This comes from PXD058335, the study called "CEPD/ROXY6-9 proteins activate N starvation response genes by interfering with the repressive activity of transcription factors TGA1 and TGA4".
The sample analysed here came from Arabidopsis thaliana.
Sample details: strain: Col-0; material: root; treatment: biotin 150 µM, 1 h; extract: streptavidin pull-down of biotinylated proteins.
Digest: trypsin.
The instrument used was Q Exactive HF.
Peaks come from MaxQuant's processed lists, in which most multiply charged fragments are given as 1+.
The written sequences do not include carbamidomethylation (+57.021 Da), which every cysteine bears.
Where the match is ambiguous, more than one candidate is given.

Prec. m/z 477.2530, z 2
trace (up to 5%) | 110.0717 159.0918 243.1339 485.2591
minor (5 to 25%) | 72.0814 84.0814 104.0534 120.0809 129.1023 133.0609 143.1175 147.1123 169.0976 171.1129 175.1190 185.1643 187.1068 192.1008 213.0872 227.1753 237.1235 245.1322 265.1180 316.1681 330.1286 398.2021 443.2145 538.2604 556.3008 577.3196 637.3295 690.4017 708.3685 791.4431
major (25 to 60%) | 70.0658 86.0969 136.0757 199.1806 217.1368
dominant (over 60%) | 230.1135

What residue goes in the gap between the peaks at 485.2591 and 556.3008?
A difference of 71.0417 is observed; it matches alanine (A), residue mass 71.0371.

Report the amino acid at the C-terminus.
N, asparagine.

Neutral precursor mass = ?
952.491 Da, found by subtracting 1.00728 from the m/z and multiplying the difference by 2.

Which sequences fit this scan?
IIEEAPAPN (fairly confident, 90%)

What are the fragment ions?
ion	m/z
immonium P	70.0658
immonium L/I	86.0969
y1	133.0609
internal AP	169.0976
a2	199.1806
y2-NH3	213.0872
b2	227.1753
y2	230.1135
internal IE	243.1339
internal EEA	330.1286
y4	398.2021
internal IEEA	443.2145
b4	485.2591
b5	556.3008

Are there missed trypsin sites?
Zero.

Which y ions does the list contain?
y1, y2 and y4.